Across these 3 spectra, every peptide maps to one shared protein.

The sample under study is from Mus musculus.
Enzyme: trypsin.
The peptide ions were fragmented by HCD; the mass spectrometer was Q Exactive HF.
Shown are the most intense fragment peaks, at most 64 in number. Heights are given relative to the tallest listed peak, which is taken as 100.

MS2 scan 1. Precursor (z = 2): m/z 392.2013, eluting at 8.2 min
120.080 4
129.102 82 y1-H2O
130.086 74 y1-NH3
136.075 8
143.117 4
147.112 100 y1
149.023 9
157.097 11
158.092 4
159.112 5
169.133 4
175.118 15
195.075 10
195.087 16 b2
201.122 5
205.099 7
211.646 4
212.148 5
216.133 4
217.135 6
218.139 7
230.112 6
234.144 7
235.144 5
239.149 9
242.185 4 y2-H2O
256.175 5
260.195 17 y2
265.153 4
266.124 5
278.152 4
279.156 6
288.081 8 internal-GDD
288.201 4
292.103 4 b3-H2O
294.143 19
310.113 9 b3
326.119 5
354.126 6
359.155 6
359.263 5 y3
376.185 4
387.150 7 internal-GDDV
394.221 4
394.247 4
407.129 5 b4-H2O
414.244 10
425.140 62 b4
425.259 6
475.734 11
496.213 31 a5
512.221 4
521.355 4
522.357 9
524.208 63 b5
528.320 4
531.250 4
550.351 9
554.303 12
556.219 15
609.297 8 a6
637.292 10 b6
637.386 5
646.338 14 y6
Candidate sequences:
#1 HGDDVLK (0.99)

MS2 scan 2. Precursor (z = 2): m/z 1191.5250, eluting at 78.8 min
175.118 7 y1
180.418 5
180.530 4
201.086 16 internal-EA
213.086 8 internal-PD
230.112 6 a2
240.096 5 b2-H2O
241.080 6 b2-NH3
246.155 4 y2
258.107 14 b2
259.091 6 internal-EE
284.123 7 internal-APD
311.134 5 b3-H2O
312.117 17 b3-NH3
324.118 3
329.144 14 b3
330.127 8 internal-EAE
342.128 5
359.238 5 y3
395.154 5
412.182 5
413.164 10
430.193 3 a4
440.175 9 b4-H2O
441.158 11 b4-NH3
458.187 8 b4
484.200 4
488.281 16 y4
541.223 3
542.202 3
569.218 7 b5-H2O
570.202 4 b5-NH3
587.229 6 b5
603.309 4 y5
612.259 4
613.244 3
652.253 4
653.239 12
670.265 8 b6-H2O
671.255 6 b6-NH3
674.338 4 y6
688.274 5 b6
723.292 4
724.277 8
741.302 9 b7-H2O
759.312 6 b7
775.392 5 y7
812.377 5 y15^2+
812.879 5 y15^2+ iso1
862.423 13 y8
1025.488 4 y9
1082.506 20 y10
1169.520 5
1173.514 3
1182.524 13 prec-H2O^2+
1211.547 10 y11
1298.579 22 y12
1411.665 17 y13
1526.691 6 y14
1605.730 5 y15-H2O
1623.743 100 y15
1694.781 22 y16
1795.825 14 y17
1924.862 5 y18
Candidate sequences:
#1 QEAEETAPDLSEGYSTADELAR (0.99)

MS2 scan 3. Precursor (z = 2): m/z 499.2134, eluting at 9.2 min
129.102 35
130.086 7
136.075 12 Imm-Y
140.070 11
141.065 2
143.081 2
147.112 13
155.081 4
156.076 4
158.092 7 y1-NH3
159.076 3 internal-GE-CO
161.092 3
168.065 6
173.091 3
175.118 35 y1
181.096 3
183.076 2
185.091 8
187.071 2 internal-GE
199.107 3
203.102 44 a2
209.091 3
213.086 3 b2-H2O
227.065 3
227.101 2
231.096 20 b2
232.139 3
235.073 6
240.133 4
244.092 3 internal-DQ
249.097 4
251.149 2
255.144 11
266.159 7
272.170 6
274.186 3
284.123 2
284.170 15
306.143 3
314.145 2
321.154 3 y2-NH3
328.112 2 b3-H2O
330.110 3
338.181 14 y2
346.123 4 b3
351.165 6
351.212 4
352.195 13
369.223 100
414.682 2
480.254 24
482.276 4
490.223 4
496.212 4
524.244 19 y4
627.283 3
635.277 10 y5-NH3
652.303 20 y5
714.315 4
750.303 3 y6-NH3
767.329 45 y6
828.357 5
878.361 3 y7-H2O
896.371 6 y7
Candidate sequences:
#1 TEDQGEYR (0.99)

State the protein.
Obscurin (Obscn, A2AAJ9).